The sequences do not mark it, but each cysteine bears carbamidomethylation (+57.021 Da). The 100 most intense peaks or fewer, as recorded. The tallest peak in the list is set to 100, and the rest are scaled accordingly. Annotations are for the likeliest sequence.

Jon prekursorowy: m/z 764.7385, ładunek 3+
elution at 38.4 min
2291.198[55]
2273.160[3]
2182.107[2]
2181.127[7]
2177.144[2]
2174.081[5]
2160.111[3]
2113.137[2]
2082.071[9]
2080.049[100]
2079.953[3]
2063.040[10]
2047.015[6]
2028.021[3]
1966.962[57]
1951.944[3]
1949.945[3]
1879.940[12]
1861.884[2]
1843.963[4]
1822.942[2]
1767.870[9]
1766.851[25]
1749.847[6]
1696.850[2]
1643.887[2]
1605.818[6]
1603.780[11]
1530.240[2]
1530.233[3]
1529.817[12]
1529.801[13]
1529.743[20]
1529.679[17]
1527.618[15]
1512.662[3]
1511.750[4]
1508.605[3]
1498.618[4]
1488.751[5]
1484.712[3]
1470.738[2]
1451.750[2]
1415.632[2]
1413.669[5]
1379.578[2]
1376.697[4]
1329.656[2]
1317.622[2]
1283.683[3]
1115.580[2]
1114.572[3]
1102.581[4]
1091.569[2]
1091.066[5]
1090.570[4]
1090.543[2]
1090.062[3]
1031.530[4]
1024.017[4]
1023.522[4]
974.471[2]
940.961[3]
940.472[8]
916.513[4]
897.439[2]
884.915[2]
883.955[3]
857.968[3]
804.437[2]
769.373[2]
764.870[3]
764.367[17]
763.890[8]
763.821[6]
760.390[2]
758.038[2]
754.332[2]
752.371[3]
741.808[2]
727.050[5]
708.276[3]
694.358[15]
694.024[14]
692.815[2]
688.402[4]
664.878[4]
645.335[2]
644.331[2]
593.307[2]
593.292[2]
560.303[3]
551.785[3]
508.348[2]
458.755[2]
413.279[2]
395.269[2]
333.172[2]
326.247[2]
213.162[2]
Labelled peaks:
2080.049 → y18
1966.962 → y17
1766.851 → y15
694.358 → y18³⁺ M+1
694.024 → y18³⁺
1879.940 → y16
1603.780 → y14
2063.040 → y18-NH3
940.472 → y16²⁺
1749.847 → y15-NH3
1488.751 → y13
1091.066 → y19²⁺ M+2
1031.530 → y9
916.513 → y8
1090.570 → y19²⁺ M+1
1376.697 → b12
1102.581 → y10
688.402 → y6
1949.945 → y17-NH3
560.303 → y5
551.785 → y10²⁺
1090.062 → y19²⁺
326.247 → b3
395.269 → b4-H2O
413.279 → b4
213.162 → b2
458.755 → y8²⁺
508.348 → b5-H2O
1470.738 → y13-H2O
804.437 → b7
1861.884 → y16-H2O
333.172 → y3
1091.569 → y19²⁺ M+3
ID: IVLSLYN[+0.9840]EKEADLDKNIGEK
Certainty: 99%
Calculated monoisotopic mass: 2291.1897 Da
Precursor mass error: +1.7 ppm
Share of listed intensity explained: 49%
Bond coverage: 13 of 19
Protein match: starch synthase (D1631_15570, A0A3M7LAJ4)
Species: Chryseobacterium nematophagum
Observed mass: 2291.194 Da

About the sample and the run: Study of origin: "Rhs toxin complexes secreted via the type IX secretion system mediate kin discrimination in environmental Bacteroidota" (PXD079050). Sample source (organism): Chryseobacterium nematophagum. Recorded for this sample: material: culture supernatant (secreted proteins); time: overnight culture; extract: TCA precipitation. The proteins were cleaved with trypsin. Instrument: timsTOF HT.